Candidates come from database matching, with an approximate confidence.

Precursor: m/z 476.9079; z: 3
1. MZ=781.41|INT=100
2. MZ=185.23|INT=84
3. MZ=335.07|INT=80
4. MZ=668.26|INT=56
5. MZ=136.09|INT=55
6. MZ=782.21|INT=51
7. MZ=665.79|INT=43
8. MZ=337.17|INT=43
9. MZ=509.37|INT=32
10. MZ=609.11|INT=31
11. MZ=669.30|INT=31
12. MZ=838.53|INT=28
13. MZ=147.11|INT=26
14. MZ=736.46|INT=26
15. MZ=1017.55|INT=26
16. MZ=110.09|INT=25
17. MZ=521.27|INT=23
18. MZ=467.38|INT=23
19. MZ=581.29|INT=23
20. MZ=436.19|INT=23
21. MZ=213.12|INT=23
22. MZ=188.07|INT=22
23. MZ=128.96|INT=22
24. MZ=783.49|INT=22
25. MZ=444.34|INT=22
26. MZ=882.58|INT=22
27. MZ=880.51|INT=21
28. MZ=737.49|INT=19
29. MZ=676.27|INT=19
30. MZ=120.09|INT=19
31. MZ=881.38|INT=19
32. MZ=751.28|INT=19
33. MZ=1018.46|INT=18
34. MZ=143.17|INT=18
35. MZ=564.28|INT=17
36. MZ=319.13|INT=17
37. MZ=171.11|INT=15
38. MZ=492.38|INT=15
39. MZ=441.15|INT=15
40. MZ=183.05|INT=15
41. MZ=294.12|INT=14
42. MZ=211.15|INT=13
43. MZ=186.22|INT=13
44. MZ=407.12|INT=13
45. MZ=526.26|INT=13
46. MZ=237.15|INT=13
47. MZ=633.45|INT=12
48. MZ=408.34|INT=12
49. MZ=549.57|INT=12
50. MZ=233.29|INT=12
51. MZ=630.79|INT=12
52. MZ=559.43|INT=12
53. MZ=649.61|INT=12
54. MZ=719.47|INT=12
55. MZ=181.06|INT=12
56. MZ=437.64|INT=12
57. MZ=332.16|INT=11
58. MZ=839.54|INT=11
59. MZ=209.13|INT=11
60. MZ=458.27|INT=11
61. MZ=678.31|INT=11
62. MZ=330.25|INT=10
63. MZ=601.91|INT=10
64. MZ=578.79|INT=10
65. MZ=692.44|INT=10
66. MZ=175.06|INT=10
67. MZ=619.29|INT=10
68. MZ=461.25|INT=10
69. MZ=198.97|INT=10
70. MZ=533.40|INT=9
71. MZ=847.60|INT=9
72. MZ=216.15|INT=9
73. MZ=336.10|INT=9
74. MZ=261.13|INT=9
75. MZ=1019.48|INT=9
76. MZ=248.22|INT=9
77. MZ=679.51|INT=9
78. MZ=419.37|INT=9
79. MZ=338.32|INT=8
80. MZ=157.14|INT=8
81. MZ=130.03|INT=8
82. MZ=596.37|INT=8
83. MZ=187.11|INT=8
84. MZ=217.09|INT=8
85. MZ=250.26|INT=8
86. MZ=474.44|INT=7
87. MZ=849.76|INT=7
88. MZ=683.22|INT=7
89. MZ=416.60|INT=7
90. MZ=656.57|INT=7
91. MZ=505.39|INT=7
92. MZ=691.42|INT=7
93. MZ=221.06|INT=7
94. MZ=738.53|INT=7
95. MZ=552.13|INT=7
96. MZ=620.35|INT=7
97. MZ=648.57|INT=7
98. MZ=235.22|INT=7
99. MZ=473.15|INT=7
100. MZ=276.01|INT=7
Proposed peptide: VIAQHVLSMDC[Carbamidomethyl]R
Posterior probability: 99%
Chemical formula: C59H101N19O18S2
Calculated mass: 1427.7013 Da
Intensity explained: 38%
Bond coverage: 9 of 11
From protein: Breast cancer anti-estrogen resistance protein 3 (BCAR3, O75815)
Species: Homo sapiens
Residues whose order the peaks leave open: A3-Q4, M9-D10
Peak assignments: 175.06 y1 +R, 335.07 y2 +C[Carbamidomethyl], 581.29 y4 +MD, 668.26 y5 +S, 781.41 y6 +L, 880.51 y7 +V, 1017.55 y8 +H, 509.37 y8 2+, 609.11 y10 2+ +AQ, 665.79 y11 2+ +I, 213.12 b2 +VI, 648.57 b6, 157.14 y1-H2O, 656.57 y11-H2O 2+, 185.23 a2, 110.09 imm H, 669.30 y5 iso1, 782.21 y6 iso1, 1018.46 y8 iso1

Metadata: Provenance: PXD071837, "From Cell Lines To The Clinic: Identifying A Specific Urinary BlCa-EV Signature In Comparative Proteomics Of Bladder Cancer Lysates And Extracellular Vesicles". The sample comes from Homo sapiens. The sample was digested using trypsin. Instrument: Orbitrap Eclipse; fragmentation: HCD. Expect fragment mass errors of up to 0.5 m/z.